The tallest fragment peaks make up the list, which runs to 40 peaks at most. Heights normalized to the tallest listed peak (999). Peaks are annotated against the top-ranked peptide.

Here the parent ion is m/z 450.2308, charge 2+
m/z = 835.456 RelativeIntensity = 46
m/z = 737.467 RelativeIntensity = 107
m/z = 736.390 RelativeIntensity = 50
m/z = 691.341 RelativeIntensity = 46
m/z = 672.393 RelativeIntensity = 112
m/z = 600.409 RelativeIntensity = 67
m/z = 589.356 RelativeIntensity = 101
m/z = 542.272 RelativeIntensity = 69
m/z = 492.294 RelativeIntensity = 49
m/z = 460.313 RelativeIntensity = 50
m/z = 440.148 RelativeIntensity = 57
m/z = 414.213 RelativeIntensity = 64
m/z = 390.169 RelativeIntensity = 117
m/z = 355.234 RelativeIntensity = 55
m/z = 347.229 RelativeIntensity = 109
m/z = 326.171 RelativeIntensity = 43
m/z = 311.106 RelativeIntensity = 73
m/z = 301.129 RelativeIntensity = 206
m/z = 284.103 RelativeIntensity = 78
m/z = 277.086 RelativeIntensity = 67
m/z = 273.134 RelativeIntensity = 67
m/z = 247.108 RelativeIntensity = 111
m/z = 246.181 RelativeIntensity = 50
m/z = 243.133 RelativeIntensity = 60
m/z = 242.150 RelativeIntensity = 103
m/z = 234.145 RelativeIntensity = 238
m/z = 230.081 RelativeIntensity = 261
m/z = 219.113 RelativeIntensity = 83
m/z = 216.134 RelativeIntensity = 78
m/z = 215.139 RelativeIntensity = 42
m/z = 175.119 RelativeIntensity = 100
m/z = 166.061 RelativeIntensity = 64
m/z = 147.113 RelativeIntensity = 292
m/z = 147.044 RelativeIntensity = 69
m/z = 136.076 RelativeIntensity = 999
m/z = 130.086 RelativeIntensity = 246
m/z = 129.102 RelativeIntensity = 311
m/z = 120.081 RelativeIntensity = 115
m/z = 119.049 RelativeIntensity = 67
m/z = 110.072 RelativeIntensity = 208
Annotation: y1 147.113, y2 234.145, y3 347.229, y4 460.313, y5 589.356, y6 736.390, b2 311.106, b3 440.148, y1-H2O 129.102, y1-NH3 130.086, y2-H2O 216.134, y6-CH4SO 672.393, b2-CH4SO 247.108, int EL-CO 215.139, int EL 243.133, int M(+15.99)E 277.086, int M(+15.99)EL 390.169, imm(Y) 136.076
Possible sequences:
- YM(+15.99)ELLSK 99%
Mods: oxidation on M2
Chemical formula: C40H66N8O13S
Bonds covered: 6 of 6
Order not shown by the fragments: none

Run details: The study covers Spodoptera frugiperda and Trichoplusia ni. Recorded for this sample: strain: Sf21; material: cells; extract: tryptic peptides, high pH reversed-phase prefractionated; method: MaxQuant Andromeda peak list, HCD FTMS. The enzyme used for digestion was trypsin. Peaks come from MaxQuant's processed lists, in which most multiply charged fragments are given as 1+.